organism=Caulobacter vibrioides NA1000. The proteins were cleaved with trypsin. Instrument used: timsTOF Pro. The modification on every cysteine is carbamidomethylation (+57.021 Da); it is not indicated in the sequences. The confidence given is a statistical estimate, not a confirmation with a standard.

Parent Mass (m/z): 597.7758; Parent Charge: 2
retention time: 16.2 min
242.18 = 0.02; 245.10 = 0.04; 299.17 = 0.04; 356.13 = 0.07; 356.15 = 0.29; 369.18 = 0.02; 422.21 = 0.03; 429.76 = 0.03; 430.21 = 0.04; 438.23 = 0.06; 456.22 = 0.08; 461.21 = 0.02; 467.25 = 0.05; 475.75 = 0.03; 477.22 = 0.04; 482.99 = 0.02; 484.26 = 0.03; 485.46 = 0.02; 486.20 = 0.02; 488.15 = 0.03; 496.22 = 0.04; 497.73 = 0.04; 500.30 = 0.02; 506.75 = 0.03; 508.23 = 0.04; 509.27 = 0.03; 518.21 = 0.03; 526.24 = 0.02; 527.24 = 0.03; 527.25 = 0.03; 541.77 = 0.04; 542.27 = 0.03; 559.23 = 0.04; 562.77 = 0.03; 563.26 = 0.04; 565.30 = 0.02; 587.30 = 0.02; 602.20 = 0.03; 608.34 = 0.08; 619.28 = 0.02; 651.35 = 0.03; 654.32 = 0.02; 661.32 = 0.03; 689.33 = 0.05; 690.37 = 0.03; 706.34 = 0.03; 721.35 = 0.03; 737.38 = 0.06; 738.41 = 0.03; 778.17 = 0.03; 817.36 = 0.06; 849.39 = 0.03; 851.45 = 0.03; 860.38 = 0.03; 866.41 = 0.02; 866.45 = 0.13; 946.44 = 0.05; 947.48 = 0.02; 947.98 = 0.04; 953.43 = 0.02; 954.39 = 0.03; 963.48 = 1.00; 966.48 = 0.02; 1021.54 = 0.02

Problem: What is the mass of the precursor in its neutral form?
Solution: First m/z − 1.00728, then × 2: 1193.537 Da.

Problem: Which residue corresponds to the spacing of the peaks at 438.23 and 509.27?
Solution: The spacing comes out at 71.04. That corresponds to alanine (A), residue mass 71.04.

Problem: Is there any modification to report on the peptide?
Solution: The answer is no.

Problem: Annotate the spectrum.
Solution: 438.23 (y3) | 509.27 (y4) | 608.34 (y5) | 737.38 (y6) | 963.48 (y8) | 849.39 (y7-NH3) | 946.44 (y8-NH3) | 356.15 (internal PEE)

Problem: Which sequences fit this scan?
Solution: ACPEEVAYQK [99%]

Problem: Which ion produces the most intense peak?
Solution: The ion y8 accounts for m/z 963.48: the last 8 residues (PEEVAYQK), charge 1+.

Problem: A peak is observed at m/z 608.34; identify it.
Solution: m/z 608.34 is due to y5, that is, the last 5 residues (VAYQK), charge 1+.

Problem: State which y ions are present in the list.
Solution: y3, y4, y5, y6 and y8.